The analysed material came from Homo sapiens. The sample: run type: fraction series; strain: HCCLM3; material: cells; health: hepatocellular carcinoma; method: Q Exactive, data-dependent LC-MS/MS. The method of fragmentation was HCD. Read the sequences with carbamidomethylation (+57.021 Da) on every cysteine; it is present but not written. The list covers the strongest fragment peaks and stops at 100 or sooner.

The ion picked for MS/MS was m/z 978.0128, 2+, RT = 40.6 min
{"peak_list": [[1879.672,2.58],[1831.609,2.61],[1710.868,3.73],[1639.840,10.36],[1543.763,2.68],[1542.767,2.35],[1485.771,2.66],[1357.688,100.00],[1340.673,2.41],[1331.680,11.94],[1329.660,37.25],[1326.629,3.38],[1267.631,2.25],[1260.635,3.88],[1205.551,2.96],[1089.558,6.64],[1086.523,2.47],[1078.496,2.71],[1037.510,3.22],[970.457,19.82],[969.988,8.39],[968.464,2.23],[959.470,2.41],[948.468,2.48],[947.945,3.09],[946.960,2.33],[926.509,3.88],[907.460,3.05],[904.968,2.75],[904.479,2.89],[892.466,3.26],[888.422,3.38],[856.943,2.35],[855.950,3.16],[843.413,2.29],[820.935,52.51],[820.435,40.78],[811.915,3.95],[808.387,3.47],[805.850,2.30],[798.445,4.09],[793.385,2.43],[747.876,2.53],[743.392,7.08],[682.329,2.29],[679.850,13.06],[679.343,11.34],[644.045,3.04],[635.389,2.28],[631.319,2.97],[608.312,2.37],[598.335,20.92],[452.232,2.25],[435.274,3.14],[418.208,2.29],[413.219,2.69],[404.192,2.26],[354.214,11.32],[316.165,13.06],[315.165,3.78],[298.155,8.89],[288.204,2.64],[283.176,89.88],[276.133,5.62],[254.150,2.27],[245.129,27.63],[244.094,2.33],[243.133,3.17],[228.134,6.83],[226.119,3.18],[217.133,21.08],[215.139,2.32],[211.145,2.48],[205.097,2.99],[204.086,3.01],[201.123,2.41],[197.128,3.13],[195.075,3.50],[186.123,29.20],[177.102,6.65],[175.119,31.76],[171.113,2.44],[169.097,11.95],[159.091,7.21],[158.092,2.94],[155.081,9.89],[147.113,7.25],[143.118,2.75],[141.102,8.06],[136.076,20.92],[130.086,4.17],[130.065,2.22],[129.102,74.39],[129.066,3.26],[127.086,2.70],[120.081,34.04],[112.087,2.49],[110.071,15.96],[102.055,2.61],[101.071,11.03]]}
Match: FPAPGKPGNYQYTVFLR (0.99)
Calculated monoisotopic mass: 1954.0101 Da; Matched intensity: 66%; Protein match: Translocation protein SEC63 homolog (SEC63, Q9UGP8); Protein positions: 683-699; Organism: Homo sapiens; Neutral mass: 1954.011 Da; Order not shown by the fragments: G8-N9, T13-V14
Peak identities: 175.119: y1 +R, 288.204: y2 +L, 435.274: y3 +F, 635.389: y5 +TV, 798.445: y6 +Y, 926.509: y7 +Q, 1089.558: y8 +Y, 1260.635: y10 +GN, 1357.688: y11 +P, 679.343: y11(2+), 1485.771: y12 +K, 743.392: y12(2+), 1639.840: y14 +PG, 820.435: y14(2+), 1710.868: y15 +A, 855.950: y15(2+), 904.479: y16(2+) +P, 245.129: b2 +FP, 316.165: b3 +A, 413.219: b4 +P, 598.335: b6 +GK, 158.092: y1-NH3, 1340.673: y11-NH3, 811.915: y14-NH3(2+), 298.155: b3-H2O, 452.232: b5-H2O, 217.133: a2, 127.086: internal PG-CO, 141.102: internal PA-CO, 155.081: internal PG, 169.097: internal PA, 186.123: internal GK, 201.123: internal TV, 226.119: internal APG, 283.176: internal PGK, 354.214: internal APGK, 101.071: Imm-Q, 112.087: Imm-R-NH3, 120.081: Imm-F, 136.076: Imm-Y, 679.850: y11(2+) isotope, 820.935: y14(2+) isotope